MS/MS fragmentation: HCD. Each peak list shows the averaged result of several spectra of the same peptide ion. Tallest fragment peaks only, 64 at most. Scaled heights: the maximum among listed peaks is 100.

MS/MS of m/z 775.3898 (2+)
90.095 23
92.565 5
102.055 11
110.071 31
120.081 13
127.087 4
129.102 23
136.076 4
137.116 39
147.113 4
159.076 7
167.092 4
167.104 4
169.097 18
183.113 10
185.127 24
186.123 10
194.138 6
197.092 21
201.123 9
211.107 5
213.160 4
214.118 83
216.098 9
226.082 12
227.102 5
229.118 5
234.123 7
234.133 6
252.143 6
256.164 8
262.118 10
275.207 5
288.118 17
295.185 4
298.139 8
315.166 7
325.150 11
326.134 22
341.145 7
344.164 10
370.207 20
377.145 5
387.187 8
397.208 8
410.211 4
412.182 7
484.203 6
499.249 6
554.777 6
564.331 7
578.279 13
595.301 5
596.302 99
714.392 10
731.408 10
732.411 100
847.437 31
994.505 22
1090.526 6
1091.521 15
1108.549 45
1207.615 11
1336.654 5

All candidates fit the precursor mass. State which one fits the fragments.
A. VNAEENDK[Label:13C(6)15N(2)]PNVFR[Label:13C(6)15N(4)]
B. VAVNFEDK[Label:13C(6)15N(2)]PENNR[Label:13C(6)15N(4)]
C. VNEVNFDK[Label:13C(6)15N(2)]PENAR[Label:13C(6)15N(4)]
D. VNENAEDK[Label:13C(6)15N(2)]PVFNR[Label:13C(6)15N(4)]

C fits best.

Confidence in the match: very high
Labelled peaks:
732.411,y6
596.302,y5
214.118,b2
1108.549,y9
847.437,y7
185.127,y1
326.134,b3-NH3
994.505,y8
197.092,b2-NH3
370.207,y3
1091.521,y9-NH3
120.081,F immonium
102.055,E immonium
1207.615,y10
325.150,b3-H2O
262.118,int. NF
186.123,a2
201.123,int. EV-CO
256.164,y2
234.123,int. NF-CO
341.145,int. PEN
315.166,a3
412.182,int. PENA
499.249,y4
554.777,y9(2+)
252.143,int. DK[Label:13C(6)15N(2)]
595.301,y10-H2O(2+)
211.107,int. EV-H2O
1336.654,y11
227.102,int. PE
229.118,int. EV
377.145,int. NFD